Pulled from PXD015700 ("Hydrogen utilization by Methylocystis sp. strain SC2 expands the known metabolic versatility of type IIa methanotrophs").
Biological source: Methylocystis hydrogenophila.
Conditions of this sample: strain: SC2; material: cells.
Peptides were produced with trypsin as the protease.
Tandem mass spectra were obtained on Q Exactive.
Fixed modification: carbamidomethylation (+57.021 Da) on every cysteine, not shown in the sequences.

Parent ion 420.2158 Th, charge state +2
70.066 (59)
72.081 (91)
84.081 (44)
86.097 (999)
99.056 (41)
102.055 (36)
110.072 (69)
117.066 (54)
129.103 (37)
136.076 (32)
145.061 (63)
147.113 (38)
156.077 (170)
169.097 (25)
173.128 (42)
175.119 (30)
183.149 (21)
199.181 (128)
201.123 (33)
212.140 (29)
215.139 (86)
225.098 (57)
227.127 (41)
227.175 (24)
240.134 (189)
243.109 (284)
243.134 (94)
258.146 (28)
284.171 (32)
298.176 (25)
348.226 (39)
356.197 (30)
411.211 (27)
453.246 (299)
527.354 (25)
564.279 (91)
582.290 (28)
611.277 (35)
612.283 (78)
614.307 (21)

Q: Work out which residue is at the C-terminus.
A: Histidine, H.

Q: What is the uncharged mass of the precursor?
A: Take the m/z, subtract 1.00728, multiply what remains by 2, and you get 838.417 Da.

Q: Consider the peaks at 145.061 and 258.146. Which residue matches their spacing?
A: The spacing of 113.085 matches leucine or isoleucine (L/I), whose residue mass is 113.084.

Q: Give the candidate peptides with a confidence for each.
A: GSLEPISH
Conf.: 99%

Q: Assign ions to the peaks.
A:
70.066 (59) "imm. P"
72.081 (91) "unknown"
84.081 (44) "unknown"
86.097 (999) "imm. L/I"
99.056 (41) "unknown"
102.055 (36) "imm. E"
110.072 (69) "imm. H"
117.066 (54) "a2+"
129.103 (37) "unknown"
136.076 (32) "unknown"
145.061 (63) "b2+"
147.113 (38) "unknown"
156.077 (170) "y1+"
169.097 (25) "unknown"
173.128 (42) "internal-SL-CO"
175.119 (30) "unknown"
183.149 (21) "unknown"
199.181 (128) "unknown"
201.123 (33) "internal-SL"
212.140 (29) "unknown"
215.139 (86) "internal-LE-CO"
225.098 (57) "y2-H2O+"
227.127 (41) "y4++"
227.175 (24) "unknown"
240.134 (189) "b3-H2O+"
243.109 (284) "y2+"
243.134 (94) "internal-LE"
258.146 (28) "b3+"
284.171 (32) "unknown"
298.176 (25) "internal-PIS"
348.226 (39) "unknown"
356.197 (30) "y3+"
411.211 (27) "precursor-H2O++"
453.246 (299) "y4+"
527.354 (25) "unknown"
564.279 (91) "y5-H2O+"
582.290 (28) "y5+"
611.277 (35) "unknown"
612.283 (78) "unknown"
614.307 (21) "unknown"